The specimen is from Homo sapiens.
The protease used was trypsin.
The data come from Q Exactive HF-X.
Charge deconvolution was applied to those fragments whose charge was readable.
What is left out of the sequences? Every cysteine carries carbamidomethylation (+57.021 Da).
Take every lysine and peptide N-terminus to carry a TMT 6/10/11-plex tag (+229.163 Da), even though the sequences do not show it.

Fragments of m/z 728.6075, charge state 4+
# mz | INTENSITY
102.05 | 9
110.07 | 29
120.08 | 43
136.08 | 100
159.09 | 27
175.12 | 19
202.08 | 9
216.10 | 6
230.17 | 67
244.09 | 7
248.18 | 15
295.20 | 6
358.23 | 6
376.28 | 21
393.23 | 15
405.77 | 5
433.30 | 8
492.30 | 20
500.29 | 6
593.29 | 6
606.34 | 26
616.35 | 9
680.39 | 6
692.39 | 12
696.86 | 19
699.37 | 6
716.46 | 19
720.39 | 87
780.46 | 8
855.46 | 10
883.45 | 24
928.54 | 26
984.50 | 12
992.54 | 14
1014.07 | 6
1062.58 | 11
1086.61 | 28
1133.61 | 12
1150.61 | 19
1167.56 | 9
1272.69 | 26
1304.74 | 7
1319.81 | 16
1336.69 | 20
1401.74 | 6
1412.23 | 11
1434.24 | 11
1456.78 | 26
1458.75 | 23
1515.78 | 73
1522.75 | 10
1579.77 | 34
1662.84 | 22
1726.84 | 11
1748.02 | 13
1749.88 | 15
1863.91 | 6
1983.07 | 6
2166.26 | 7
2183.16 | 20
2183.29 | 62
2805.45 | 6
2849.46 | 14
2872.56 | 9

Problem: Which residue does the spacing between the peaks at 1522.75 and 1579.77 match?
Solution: It works out to 57.02, which fits glycine (G) (residue mass 57.02).

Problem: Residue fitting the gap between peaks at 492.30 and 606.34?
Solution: Between the peaks lies a gap of 114.04, matching asparagine (N), for which the residue mass is 114.04.

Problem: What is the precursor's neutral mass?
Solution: From (m/z − 1.00728) × 4 we get 2910.401 Da.

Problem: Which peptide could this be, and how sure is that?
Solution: YVNNYTNSFGGEWSAPDTM[+15.9949]KR [almost certain, 99%]

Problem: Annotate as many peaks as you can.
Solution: Imm-E 102.05 | Imm-F 120.08 | Imm-Y 136.08 | Imm-W 159.09 | y1 175.12 | int. NS 202.08 | int. TN 216.10 | cleaved tag 230.17 | int. GGE 244.09 | b1 393.23 | b2 492.30 | b3 606.34 | a4 692.39 | y4-CH4SO 716.46 | b4 720.39 | y4 780.46 | a5 855.46 | b5 883.45 | y6-CH4SO 928.54 | b6 984.50 | y6 992.54 | y8-CH4SO 1086.61 | y8 1150.61 | b8-H2O 1167.56 | y9-CH4SO 1272.69 | y9 1336.69 | y10-CH4SO 1401.74 | y11-CH4SO 1458.75 | y12-CH4SO 1515.78 | y11 1522.75 | y12 1579.77 | y13-CH4SO 1662.84 | y13 1726.84 | y14-CH4SO 1749.88 | y15-CH4SO 1863.91

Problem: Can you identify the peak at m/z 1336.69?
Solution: The m/z 1336.69 peak is y9, meaning the last 9 residues (WSAPDTMKR), charge 1+.

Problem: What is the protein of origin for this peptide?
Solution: Tripartite motif-containing protein 29 (TRIM29, Q14134), residues 450 to 470.

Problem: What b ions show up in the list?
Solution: b1, b2, b3, b4, b5 and b6.